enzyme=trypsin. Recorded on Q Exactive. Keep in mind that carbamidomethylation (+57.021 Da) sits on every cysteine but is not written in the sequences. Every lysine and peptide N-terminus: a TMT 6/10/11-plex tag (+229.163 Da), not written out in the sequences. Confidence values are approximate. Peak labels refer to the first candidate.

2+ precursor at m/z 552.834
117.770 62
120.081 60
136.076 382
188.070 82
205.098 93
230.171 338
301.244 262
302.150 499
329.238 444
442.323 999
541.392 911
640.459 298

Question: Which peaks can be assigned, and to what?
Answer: 442.323 = b(2), 541.392 = b(3), 302.150 = y(2), 329.238 = b(1), 136.076 = imm. Y, 230.171 = tag ion, 640.459 = b(4), 301.244 = a(1), 205.098 = y(1)

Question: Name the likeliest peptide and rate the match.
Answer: VLVVYPW
Reliability: 99%